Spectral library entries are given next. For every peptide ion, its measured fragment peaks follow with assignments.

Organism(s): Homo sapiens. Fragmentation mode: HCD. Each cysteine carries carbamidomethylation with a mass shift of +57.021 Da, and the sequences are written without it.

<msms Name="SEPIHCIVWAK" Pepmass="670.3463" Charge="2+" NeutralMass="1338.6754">
<mz>562.308 457.239 913.472 230.113 147.113 189.087 183.149 301.151 218.150 1110.596 776.414 217.082 119.082 404.229 129.102 110.072 1123.607 159.092 936.460 926.472 720.384 130.086 812.431 120.081 211.144 314.134 665.361 1039.553 510.250 594.323 447.257 837.395 195.077 518.772 503.298 130.065 906.466 977.504 621.320 348.203 171.077 724.310 1026.552 767.359 101.071 616.384 187.144 696.323 508.237 200.139 154.050 564.279 513.782 731.385 617.826 411.261 171.149 339.203 212.103 571.377 359.203 536.281 868.439 373.190</mz>
<intensity>100 55 48 47 39 37 36 34 33 29 28 27 27 26 25 25 24 22 20 19 19 17 16 15 14 14 14 13 13 12 12 12 12 10 10 10 9 9 9 9 9 8 8 7 7 7 7 7 6 6 6 6 6 6 6 5 5 5 5 5 5 5 5 5</intensity>
<ann>"y9++" "y7++" "y7" "" "y1" "a2" "int PI-CO" "" "y2" "" "y6" "b2" "" "y3" "y1-H2O" "H immonium" "y9" "W immonium" "b8" "" "int PIHCIV" "y1-NH3" "" "" "int PI" "b3" "" "" "int HCIV" "" "" "b7" "" "" "y4" "" "" "" "int PIHCI" "int PIH" "" "b6" "y8" "" "" "y5" "" "" "int PIHC" "y2-H2O" "" "b5" "y8++" "" "y10-H2O++" "" "" "" "" "" "" "a5" "" "int CIV"</ann>
</msms>
Confidence: firm, 99%

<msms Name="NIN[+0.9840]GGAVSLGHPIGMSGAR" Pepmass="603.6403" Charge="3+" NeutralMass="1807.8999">
<mz>200.139 788.407 791.894 791.391 982.489 725.359 491.257 1182.611 925.471 155.118 183.113 591.805 228.134 734.390 794.376 638.326 301.113 733.880 578.264 175.119 641.341 1095.573 782.887 215.139 141.102 771.408 852.927 766.390 705.367 326.172 782.393 390.211 372.186 129.103 594.273 243.134 869.476 792.908 183.149 207.113 386.209 802.435 273.119 548.294 136.076 491.747 727.372 434.237 669.380 829.477 691.362 454.231 1071.602 201.124 469.204 1004.507 1072.591 830.466 483.222 353.146 722.395 230.078 487.220 600.291</mz>
<intensity>100 77 48 44 33 26 23 21 16 15 15 15 14 13 13 12 12 12 11 9 8 7 7 7 7 6 6 6 6 6 6 6 5 5 5 5 5 5 5 5 3 3 3 3 3 3 3 3 3 3 3 3 3 3 2 2 2 2 2 2 2 2 2 2</intensity>
<ann>"a2" "y8" "y17++ M+1" "y17++" "y10" "y16-NH3++" "" "y12" "y9" "" "int SL-H2O" "y12++" "b2" "" "" "" "int N[+0.9840]GGA" "y16++" "y6" "y1" "y13++" "y11" "y17-NH3++" "" "" "" "" "" "y15++" "" "b17++" "y4" "" "" "" "" "" "" "" "" "" "" "" "y11++" "" "y10++" "" "" "" "" "y7" "y9-H2O++" "" "int SL" "" "" "" "" "" "" "" "int N[+0.9840]GG" "" ""</ann>
</msms>
Confidence: firm, 99%